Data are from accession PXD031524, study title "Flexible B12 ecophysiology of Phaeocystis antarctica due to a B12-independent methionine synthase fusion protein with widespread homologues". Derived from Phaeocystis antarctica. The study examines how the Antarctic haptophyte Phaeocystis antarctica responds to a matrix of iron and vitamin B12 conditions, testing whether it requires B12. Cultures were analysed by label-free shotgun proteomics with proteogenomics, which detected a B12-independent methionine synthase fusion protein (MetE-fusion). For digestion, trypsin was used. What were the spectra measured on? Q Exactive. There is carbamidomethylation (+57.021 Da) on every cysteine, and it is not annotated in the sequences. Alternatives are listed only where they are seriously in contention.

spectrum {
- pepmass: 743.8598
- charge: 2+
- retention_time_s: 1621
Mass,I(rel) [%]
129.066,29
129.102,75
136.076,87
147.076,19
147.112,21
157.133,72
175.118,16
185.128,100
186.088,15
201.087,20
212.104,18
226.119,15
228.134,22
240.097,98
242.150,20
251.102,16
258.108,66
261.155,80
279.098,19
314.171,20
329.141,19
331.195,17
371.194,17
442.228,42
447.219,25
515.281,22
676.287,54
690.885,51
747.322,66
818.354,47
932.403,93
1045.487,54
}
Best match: LAEQLNAANDADNK
Conf.: 99%
Alternatives: none found
Chemical formula: C60H99N19O25 | Precursor mass error: -0.6 ppm | Explained intensity: 75% | Bond coverage: 10 of 13 | Source protein: E1 ubiquitin-activating enzyme (PANT1444_LOCUS20518, A0A7S0I4P3) | Protein's organism: Phaeocystis antarctica | Order taken from the database: L1-A2, N9-D10, A11-D12
Peak labels: 185.13 (b2), 240.10 (int(EQ-18)), 932.40 (y9), 261.16 (y2), 129.10 (y1-18), 157.13 (a2), 747.32 (y7), 258.11 (int(EQ)), 1045.49 (y10), 676.29 (y6), 818.35 (y8), 442.23 (b4), 447.22 (y4), 228.13 (int(LN)), 147.11 (y1), 242.15 (int(QL)), 201.09 (int(AE)), 314.17 (b3), 371.19 (int(EQL)), 186.09 (int(NA))